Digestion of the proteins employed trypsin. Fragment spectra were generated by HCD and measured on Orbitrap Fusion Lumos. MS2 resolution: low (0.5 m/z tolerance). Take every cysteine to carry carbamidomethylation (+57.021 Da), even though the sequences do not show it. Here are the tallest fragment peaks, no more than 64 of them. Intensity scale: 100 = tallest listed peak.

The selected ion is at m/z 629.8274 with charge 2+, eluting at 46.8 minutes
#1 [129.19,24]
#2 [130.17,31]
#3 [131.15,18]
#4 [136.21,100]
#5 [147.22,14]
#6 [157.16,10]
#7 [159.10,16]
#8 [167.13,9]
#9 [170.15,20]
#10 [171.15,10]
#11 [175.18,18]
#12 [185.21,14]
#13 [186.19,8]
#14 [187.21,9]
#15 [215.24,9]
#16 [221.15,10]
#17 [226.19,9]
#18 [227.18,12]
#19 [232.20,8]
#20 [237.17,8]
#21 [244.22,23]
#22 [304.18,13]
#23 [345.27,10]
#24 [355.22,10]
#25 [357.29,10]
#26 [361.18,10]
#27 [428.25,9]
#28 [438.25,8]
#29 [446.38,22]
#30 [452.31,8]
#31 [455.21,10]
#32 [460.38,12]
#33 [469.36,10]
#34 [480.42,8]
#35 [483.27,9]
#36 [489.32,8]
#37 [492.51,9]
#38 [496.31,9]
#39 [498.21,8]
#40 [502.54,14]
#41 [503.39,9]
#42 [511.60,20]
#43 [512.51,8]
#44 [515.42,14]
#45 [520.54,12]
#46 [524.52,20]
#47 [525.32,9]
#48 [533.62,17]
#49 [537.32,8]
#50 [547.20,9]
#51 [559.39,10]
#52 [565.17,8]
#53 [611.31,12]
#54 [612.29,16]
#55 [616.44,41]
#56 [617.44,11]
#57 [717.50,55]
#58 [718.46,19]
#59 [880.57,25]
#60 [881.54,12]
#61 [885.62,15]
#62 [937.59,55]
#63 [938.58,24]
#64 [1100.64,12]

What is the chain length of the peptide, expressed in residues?
12 residues long.

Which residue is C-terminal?
R = arginine.

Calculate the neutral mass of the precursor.
1257.640 Da, where the mass equals 2 times (m/z − 1.00728).

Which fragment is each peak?
136.21 Y immonium, 157.16 y1-H2O, 159.10 b2, 175.18 y1, 232.20 y2, 304.18 b3-H2O, 345.27 y3, 361.18 b4-H2O, 446.38 y4, 469.36 y9^2+, 559.39 y5, 616.44 y6, 617.44 y6 isotope, 717.50 y7, 718.46 y7 isotope, 880.57 y8, 881.54 y8 isotope, 937.59 y9, 938.58 y9 isotope, 1100.64 y10

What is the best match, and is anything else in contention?
GTYGYTGLTLGR
Probability: 0.99
Also possible: nothing close

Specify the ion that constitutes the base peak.
The signal at m/z 136.21 is annotated Y immonium: the immonium ion of tyrosine.

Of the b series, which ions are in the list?
b2.

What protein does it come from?
Cilia-and flagella-associated protein 96 (Tb11.01.4030, Q382W0), residues 143 to 154.

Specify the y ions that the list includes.
y1, y2, y3, y4, y5, y6, y7, y8, y9 and y10.